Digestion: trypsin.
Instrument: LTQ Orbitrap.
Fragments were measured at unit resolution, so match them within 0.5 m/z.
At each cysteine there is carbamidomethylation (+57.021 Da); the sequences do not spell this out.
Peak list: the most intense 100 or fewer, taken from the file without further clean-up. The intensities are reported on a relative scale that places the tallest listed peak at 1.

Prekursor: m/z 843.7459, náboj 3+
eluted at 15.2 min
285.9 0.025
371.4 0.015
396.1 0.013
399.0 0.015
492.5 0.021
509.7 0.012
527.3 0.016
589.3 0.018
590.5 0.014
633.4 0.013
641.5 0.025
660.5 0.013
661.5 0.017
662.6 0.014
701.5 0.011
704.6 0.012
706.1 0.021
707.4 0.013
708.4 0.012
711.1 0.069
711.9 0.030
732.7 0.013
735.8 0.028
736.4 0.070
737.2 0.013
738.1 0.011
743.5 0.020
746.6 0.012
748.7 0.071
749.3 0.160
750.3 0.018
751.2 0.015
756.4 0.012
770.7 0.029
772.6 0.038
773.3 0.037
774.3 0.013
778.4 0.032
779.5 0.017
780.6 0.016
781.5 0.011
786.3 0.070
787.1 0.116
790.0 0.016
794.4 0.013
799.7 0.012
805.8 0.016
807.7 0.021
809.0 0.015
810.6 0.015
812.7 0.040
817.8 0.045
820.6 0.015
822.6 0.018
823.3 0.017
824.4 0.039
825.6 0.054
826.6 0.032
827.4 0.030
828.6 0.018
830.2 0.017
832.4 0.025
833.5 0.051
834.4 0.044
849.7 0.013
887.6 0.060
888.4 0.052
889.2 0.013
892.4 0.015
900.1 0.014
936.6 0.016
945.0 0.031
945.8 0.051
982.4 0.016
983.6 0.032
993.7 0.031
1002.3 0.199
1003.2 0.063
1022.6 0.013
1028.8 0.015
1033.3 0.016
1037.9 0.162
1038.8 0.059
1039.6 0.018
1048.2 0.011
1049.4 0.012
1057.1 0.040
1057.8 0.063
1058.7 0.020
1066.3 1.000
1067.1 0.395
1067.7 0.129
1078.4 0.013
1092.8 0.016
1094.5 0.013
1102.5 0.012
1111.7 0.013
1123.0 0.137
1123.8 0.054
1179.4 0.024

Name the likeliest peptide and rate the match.
GDLLGANDAYEEGLKHDASNAQLK (prob. 99%)

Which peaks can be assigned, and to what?
983.6 = y9, 706.1 = y13++, 770.7 = y14++, 887.6 = y16++, 945.0 = y17++, 1002.3 = y18++, 1037.9 = y19++, 1066.3 = y20++, 1123.0 = y21++

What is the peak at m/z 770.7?
At m/z 770.7: y14++, corresponding to the last 14 residues (EEGLKHDASNAQLK), charge 2+.

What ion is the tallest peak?
Peak at m/z 1066.3, assigned y20++: the last 20 residues (GANDAYEEGLKHDASNAQLK), charge 2+.

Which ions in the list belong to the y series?
y9, y13, y14, y16, y17, y18, y19, y20 and y21.